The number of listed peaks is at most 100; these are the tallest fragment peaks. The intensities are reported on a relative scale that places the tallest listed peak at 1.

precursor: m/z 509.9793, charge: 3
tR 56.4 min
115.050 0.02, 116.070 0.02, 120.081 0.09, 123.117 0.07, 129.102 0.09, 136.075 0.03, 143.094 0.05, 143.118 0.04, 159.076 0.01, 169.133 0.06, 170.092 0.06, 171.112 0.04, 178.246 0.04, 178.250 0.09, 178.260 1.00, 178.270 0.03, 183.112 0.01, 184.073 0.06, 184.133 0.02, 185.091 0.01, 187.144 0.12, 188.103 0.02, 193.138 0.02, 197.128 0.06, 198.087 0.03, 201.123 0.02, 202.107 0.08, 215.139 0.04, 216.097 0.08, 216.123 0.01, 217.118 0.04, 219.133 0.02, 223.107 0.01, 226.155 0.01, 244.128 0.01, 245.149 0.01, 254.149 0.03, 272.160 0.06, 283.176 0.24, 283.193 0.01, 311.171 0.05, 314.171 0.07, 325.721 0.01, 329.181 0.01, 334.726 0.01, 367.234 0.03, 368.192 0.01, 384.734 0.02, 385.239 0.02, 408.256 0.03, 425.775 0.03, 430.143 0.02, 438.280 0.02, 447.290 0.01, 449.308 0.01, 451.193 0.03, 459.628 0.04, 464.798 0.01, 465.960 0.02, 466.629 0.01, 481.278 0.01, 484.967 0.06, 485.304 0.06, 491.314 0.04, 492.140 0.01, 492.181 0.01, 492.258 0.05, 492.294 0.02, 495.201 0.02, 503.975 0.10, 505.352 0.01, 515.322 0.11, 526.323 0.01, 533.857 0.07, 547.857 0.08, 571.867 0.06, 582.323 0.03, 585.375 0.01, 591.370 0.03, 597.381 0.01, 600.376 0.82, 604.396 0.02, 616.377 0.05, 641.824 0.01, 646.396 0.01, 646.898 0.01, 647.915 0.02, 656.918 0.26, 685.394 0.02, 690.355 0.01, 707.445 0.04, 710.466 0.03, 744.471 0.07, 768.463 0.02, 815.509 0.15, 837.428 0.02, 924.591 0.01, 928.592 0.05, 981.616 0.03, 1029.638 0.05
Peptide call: GGTIGLTIAKRIQIS, probability 99%
Modifications: none | Mass error: +1.1 ppm | Cleavages seen: 11 of 14 | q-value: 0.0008 | From protein: NAD(P) transhydrogenase, mitochondrial (NNT, Q13423) | Measured neutral mass: 1526.916 Da
Matched peaks: b2 (115.050), a3 (188.103), b3-H2O (198.087), y2-H2O (201.123), b3 (216.097), y2 (219.133), internal GTI-H2O (254.149), internal GTI (272.160), b4-H2O (311.171), b4 (329.181), b5-H2O (368.192), y7^2 (408.256), y12^3 (438.280), y8^2 (464.798), b6-H2O (481.278), parent-H2O^3 (503.975), y9^2 (515.322), y10^2 (571.867), b7-H2O (582.323), b12^2 (591.370), y11^2 (600.376), y5 (616.377), b13-H2O^2 (646.396), b13-H2O^2 isotope (646.898), y12-H2O^2 (647.915), y12^2 (656.918), y13^2 (707.445), y6 (744.471), y7 (815.509), y8 (928.592), y9 (1029.638)

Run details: The biological material was derived from Homo sapiens. The sample: material: brain tumor tissue; clinical group: medulloblastoma; extract: HLA class II immunoprecipitation (Tü39 and L243). Peptides analyzed as is, no protease digest. Instrument = Orbitrap Fusion Lumos; fragmentation = HCD.